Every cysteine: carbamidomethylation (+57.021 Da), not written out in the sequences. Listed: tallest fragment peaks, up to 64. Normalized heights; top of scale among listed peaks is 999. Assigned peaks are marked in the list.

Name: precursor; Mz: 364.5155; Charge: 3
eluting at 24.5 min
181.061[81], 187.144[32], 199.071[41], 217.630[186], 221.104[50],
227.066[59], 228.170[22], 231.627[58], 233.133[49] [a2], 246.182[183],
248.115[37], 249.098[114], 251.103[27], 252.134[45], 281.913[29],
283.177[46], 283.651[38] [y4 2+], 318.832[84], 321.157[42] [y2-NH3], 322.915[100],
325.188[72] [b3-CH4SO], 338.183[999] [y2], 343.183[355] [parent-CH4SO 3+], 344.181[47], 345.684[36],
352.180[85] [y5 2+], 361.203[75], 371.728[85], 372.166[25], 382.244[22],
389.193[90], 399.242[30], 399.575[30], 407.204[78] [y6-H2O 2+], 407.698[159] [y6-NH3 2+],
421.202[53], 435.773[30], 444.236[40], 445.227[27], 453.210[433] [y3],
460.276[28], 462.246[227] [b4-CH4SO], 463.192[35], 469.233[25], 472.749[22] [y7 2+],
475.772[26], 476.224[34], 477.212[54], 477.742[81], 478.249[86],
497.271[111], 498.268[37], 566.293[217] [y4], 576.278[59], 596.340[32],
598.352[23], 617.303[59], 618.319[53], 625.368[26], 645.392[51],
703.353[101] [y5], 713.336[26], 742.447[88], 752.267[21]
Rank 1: M[Oxidation]LQHIDYR - 99%
Modified residues: oxidation on M1
Formula: C47H74N14O14S
Theoretical neutral mass: 1090.5230 Da
Share of listed intensity explained: 51%
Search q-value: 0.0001
Measured neutral mass: 1090.525 Da
Stretches of unproven order: L2-Q3, Y7-R8

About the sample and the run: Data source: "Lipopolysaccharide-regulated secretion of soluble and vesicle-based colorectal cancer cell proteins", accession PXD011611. Species sampled: Homo sapiens. Experimental condition: health: colorectal cancer. Proteolytic enzyme: trypsin. MS2 spectra: HCD, acquired on Q Exactive.